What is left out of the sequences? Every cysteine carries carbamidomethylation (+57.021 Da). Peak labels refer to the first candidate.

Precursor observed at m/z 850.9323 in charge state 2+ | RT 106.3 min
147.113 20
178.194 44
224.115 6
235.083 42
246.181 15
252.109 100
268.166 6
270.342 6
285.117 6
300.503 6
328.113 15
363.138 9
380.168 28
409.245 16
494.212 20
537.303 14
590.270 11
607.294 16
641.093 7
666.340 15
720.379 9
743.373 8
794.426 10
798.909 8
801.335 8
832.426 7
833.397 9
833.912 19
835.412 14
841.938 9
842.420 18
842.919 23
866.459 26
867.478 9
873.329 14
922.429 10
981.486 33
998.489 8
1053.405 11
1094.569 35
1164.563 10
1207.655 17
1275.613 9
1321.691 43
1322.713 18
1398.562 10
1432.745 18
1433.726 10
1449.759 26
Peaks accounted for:
147.11,y1+
246.18,y2+
409.25,y3+
537.30,y4+
666.34,y5+
866.46,y7+
981.49,y8+
1094.57,y9+
1207.66,y10+
1321.69,y11+
1449.76,y12+
252.11,b2+
380.17,b3+
494.21,b4+
607.29,b5+
720.38,b6+
835.41,b7+
922.43,b8+
1164.56,b10+
1432.75,y12-NH3+
235.08,b2-NH3+
363.14,b3-NH3+
590.27,b5-NH3+
224.12,a2+
842.42,p-NH3++
842.92,p-NH3++ M+1
ID: NHQNLLDSLEQYVK
How sure: very high
Next best: none in contention
PTMs: none | Chemical formula: C74H117N21O25 | Theoretical neutral mass: 1699.8529 Da

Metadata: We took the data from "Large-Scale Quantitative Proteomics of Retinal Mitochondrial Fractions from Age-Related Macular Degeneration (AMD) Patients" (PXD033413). Organism(s): Homo sapiens. Conditions of this sample: material: retinal pigment epithelium, organelle-enriched fraction; clinical group: early AMD (Minnesota Grading System stage 2). Cleavage enzyme: trypsin. The experiment used Orbitrap Fusion Lumos as its mass spectrometer.